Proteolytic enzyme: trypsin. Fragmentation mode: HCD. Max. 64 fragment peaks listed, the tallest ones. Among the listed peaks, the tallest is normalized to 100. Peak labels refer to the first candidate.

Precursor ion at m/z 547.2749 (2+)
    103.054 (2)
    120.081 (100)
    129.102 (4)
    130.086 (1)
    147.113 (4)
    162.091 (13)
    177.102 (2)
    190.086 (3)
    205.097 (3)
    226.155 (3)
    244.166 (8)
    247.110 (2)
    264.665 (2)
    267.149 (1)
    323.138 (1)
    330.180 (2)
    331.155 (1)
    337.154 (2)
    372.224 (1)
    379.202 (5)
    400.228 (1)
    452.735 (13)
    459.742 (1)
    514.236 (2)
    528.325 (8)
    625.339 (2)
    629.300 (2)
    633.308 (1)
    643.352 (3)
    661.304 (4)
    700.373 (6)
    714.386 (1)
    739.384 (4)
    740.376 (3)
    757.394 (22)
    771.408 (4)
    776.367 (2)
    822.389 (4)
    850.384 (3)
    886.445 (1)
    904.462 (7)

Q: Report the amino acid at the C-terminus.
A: K, lysine.

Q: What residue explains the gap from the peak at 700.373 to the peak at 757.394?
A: Observed 57.021, residue mass 57.021, matched to glycine (G).

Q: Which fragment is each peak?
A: 120.081 = immonium F | 129.102 = y1-H2O+ | 130.086 = y1-NH3+ | 147.113 = y1+ | 162.091 = a1+ | 177.102 = FG-CO internal | 190.086 = b1+ | 205.097 = FG internal | 226.155 = y2-H2O+ | 244.166 = y2+ | 264.665 = y5++ | 337.154 = b2+ | 372.224 = y4+ | 379.202 = y8++ | 452.735 = y9++ | 528.325 = y5+ | 625.339 = y6-H2O+ | 643.352 = y6+ | 700.373 = y7+ | 739.384 = y8-H2O+ | 757.394 = y8+ | 822.389 = a8+ | 850.384 = b8+ | 886.445 = y9-H2O+ | 904.462 = y9+

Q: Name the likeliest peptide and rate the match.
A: [Acetyl]-FFGGDRGAPK (confidence 99%)

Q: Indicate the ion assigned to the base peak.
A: That's immonium F at m/z 120.081, in other words the immonium ion of phenylalanine.

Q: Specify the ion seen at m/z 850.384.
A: Assignment for m/z 850.384: b8+, i.e. the first 8 residues (FFGGDRGA), charge 1+.

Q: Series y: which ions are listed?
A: y1, y2, y4, y5, y6, y7, y8 and y9.